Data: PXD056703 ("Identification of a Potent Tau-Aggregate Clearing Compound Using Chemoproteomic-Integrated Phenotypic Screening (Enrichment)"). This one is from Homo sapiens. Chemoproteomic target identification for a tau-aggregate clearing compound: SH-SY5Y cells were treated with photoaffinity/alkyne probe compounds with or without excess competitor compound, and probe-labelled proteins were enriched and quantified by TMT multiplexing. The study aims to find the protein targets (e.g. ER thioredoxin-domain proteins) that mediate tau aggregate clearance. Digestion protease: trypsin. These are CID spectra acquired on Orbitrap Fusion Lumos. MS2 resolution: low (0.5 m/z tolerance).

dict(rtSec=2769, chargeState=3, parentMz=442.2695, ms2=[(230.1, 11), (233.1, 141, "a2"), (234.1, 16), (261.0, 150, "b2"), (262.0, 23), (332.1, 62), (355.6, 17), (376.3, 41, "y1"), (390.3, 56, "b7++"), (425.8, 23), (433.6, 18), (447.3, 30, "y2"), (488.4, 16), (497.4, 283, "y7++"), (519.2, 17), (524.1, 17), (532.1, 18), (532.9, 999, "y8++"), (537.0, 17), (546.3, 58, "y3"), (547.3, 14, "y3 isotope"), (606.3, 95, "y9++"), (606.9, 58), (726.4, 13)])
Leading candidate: IFAPNHVVAK[+229.1629] - confident, 99%
Elemental formula: C60[13C]4H102N15[15N]O14
Bond coverage: 6 of 9
Protein: Large ribosomal subunit protein eL20 (RPL18A, Q02543)
Protein positions: 32-41
Species: Homo sapiens
Stretches of unproven order: P4-V7